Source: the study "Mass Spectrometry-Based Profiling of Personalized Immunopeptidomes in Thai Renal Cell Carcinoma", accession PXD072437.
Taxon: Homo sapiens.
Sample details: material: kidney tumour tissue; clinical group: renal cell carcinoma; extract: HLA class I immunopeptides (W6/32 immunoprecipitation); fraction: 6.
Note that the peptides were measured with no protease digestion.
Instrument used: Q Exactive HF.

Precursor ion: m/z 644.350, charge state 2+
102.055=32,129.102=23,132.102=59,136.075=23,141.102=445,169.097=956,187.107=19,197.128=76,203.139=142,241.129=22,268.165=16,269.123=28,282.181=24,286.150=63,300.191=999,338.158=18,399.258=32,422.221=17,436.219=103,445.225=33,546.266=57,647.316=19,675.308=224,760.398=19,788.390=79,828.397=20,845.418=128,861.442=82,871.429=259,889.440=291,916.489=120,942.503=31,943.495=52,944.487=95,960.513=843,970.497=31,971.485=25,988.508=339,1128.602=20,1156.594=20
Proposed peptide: REPYELTVPAL
Est. probability: 99%
Formula: C59H94N14O18
Calculated monoisotopic mass: 1286.6871 Da
Share of listed intensity explained: 91%
Bonds covered: 8 of 10
Protein: RNA-binding protein with multiple splicing (RBPMS, Q93062)
Taxon: Homo sapiens
Neutral mass: 1286.685 Da
Residues the ladder does not order: R1-E2, P3-Y4
Fragment ions: 132.102 [y_1], 203.139 [y_2], 300.191 [y_3], 399.258 [y_4], 286.150 [b_2], 546.266 [b_4], 675.308 [b_5], 338.158 [b_5++], 788.390 [b_6], 889.440 [b_7], 445.225 [b_7++], 988.508 [b_8], 1156.594 [b_10], 282.181 [y_3-H2O], 269.123 [b_2-NH3], 871.429 [b_7-H2O], 436.219 [b_7-H2O++], 970.497 [b_8-H2O], 971.485 [b_8-NH3], 647.316 [a_5], 760.398 [a_6], 861.442 [a_7], 960.513 [a_8], 1128.602 [a_10], 141.102 [int(PA-CO)], 169.097 [int(PA)], 197.128 [int(VP)], 268.165 [int(VPA)], 102.055 [immonium E], 136.075 [immonium Y]